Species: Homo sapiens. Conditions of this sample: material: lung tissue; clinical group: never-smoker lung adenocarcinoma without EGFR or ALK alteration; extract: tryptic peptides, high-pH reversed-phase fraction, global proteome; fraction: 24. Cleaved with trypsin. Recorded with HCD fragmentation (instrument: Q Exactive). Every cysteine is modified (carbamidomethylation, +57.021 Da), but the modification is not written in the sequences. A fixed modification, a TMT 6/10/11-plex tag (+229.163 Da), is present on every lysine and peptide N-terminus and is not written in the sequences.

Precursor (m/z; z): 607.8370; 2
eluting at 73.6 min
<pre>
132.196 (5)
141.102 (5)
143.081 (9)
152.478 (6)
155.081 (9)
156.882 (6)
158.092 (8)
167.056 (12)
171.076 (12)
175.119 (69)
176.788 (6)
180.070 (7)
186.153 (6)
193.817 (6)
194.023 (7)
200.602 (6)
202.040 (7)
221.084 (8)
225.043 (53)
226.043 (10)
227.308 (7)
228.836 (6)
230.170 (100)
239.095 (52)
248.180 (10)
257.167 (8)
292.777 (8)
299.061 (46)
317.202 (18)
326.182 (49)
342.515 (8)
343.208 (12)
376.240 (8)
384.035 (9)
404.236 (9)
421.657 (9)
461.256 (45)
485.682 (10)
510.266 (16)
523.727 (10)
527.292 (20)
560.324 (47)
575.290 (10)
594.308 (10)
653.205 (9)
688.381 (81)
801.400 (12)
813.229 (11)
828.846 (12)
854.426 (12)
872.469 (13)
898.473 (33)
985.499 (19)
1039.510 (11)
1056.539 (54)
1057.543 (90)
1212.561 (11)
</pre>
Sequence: SSGVQPSPAR, 0.99
Molecular formula: C48[13C]4H88N15[15N]O17; Calculated monoisotopic mass: 1213.6618 Da; Intensity explained: 46%; Bond coverage: 7 of 9; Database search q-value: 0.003; Species: Homo sapiens; Neutral mass: 1213.659 Da
Annotation: 158.092: y1-NH3, 175.119: y1, 230.170: cleaved tag, 317.202: b1, 326.182: y3-NH3, 343.208: y3, 376.240: a2, 404.236: b2, 461.256: b3, 510.266: y5-NH3, 527.292: y5, 560.324: b4, 688.381: b5, 872.469: b7, 898.473: y9